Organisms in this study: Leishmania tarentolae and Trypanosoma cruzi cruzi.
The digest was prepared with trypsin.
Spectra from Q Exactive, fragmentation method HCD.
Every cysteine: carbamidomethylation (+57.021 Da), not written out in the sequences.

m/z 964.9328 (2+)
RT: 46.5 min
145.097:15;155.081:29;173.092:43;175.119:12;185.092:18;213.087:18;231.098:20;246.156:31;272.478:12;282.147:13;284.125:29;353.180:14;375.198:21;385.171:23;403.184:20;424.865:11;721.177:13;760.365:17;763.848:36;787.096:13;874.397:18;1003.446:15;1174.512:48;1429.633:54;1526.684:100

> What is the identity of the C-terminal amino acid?
Arginine, symbol R.

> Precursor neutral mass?
Computed: 1927.851 Da. Method: (m/z − 1.00728) × 2.

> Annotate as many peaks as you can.
145.097 a_2, 155.081 b_2-H2O, 173.092 b_2, 175.119 y_1, 185.092 int(PS), 213.087 int(TE-H2O), 231.098 int(TE), 246.156 y_2, 282.147 int(PPS), 284.125 b_3-H2O, 353.180 int(PPSA), 375.198 y_3, 385.171 b_4-H2O, 403.184 b_4, 760.365 y_8, 763.848 y_16²⁺, 874.397 y_9, 1003.446 y_10, 1174.512 y_12, 1429.633 y_15, 1526.684 y_16

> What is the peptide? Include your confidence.
ATETPPSAGNENGAAGEEAR
Probability correct: 0.99
Other contenders: none close